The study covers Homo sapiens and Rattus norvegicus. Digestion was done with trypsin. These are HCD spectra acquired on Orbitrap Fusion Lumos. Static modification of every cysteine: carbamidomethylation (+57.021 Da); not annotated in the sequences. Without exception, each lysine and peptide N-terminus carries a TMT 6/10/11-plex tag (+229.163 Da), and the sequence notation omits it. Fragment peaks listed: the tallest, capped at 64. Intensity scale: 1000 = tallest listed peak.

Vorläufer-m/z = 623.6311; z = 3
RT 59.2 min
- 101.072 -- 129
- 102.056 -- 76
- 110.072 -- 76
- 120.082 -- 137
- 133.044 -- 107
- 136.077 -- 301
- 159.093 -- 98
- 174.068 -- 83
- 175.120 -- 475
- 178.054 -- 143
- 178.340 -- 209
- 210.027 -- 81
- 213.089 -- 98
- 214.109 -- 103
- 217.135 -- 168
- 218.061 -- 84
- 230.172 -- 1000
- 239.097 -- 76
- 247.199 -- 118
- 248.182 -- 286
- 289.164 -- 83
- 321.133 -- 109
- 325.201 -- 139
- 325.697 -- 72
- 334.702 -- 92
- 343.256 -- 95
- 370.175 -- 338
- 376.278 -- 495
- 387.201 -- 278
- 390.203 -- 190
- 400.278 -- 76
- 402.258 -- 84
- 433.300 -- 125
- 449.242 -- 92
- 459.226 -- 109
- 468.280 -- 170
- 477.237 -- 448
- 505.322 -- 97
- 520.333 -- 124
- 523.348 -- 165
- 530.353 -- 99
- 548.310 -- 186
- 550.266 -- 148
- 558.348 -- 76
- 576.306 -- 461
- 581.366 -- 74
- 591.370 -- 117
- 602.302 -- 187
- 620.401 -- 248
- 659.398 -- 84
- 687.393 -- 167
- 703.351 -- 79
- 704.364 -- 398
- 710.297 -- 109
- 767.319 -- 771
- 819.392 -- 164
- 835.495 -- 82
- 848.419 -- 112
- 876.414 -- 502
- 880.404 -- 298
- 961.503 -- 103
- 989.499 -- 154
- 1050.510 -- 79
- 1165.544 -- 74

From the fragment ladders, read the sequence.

Given a precursor m/z of 623.6311 and a charge of 3+, the neutral mass equals 1867.871 Da.

y series, C-terminal end first, starting from the mass of water plus a proton (19.018):
y1 175.120: +156.102 = R
y3 387.201: +212.081 = tentatively D + P, order unknown
y4 550.266: +163.065 = Y
y5 710.297: +160.031 = C(+57.02)
y6 767.319: +57.022 = G
y7 880.404: +113.085 = L/I
y9 1050.510: +170.106 = tentatively A + V, or G + L/I, order unknown
y10 1165.544: +115.034 = tentatively D
Final y -> MH+: 703.33 = a gap, not read here

The b ladder begins at 1.007 (a proton) and is read from the N-terminus:
b1 390.203: +389.196 = C(+57.02) with the terminal +229.16
b2 477.237: +87.034 = S
b3 576.306: +99.069 = V
b4 704.364: +128.058 = Q
b5 819.392: +115.028 = tentatively D
b6 876.414: +57.022 = G
b7 989.499: +113.085 = L/I

Together the steps give CSVQ<115.028>GLLGCY<212.081>R, with each open stretch written as its mass. Any L could be I.

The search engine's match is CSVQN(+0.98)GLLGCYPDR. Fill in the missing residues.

The gap of 115.028 is N(+0.98), calculated 115.027.
The gap of 212.081 is PD, calculated 212.080.
The peptide's calculated mass is 1867.876 Da.

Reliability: 99%
Peak annotations: y1 = 175.120, y3 = 387.201, y4 = 550.266, y5 = 710.297, y6 = 767.319, y7 = 880.404, y9 = 1050.510, y10 = 1165.544, b1 = 390.203, b2 = 477.237, b3 = 576.306, b4 = 704.364, b5 = 819.392, b6 = 876.414, b7 = 989.499, y3-NH3 = 370.175, b2-H2O = 459.226, a2 = 449.242, a3 = 548.310, a6 = 848.419, a7 = 961.503, int. PD = 213.089, int. GC = 218.061, Q immonium = 101.072, C(cam) immonium = 133.044, Y immonium = 136.077, whole tag = 230.172